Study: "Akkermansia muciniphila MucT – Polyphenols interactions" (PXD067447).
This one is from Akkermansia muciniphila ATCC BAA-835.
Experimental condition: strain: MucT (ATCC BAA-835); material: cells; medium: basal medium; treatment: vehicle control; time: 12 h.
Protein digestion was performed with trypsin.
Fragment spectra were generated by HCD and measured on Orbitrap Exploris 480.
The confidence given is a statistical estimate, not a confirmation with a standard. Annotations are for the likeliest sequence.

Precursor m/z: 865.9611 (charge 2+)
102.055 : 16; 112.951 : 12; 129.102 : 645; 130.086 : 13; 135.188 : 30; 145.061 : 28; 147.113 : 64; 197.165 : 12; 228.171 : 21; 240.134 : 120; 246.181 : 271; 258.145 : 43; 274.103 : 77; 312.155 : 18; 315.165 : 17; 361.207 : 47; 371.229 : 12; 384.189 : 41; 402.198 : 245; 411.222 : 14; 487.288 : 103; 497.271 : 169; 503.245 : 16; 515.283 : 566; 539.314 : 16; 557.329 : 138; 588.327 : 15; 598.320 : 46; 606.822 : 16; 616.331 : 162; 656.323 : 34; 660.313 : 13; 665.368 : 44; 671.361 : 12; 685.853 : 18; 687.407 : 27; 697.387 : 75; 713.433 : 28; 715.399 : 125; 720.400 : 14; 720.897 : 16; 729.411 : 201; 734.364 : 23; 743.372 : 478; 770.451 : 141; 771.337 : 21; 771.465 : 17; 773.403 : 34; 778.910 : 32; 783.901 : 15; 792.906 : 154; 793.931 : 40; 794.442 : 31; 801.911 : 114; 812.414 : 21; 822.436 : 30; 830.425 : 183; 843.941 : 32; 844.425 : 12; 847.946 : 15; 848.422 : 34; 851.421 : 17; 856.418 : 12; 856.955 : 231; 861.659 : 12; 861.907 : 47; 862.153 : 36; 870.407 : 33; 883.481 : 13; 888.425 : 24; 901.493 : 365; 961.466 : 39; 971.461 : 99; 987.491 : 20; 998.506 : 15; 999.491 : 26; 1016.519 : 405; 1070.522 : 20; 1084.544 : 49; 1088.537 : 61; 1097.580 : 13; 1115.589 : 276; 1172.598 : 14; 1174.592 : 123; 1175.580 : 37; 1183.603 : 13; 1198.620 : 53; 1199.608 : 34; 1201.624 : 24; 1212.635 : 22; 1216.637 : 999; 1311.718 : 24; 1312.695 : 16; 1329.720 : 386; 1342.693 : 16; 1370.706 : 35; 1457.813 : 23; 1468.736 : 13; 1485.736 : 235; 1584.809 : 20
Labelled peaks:
y1 147.113
y2 246.181
y3 361.207
y5 557.329
y6 713.433
y7 770.451
y8 901.493
y9 1016.519
y10 1115.589
y11 1216.637
y12 1329.720
y12++ 665.368
y13 1457.813
y13++ 729.411
y14++ 793.931
y15++ 822.436
b2 145.061
b3 274.103
b4 402.198
b5 515.283
b6 616.331
b7 715.399
b8 830.425
b9 961.466
b11 1174.592
b13 1370.706
b13++ 685.853
b14 1485.736
b14++ 743.372
b15 1584.809
b15++ 792.906
y1-H2O 129.102
y1-NH3 130.086
y2-H2O 228.171
y5-H2O 539.314
y8-H2O 883.481
y9-H2O 998.506
y9-NH3 999.491
y10-H2O 1097.580
y11-H2O 1198.620
y11-NH3 1199.608
y12-H2O 1311.718
y12-NH3 1312.695
y13-H2O++ 720.400
y13-NH3++ 720.897
b4-H2O 384.189
b5-H2O 497.271
b6-H2O 598.320
b7-H2O 697.387
b8-H2O 812.414
b14-H2O++ 734.364
b15-H2O++ 783.901
a5 487.288
a7 687.407
parent-H2O++ 856.955
EK-H2O internal 240.134
EK internal 258.145
PVD internal 312.155
GEK internal 315.165
EKI internal 371.229
PVDV internal 411.222
imm. E 102.055
Putative peptide: SGEKITVDMGRPVDVK - 0.99
Mods: none
Molecular formula: C73H127N21O25S
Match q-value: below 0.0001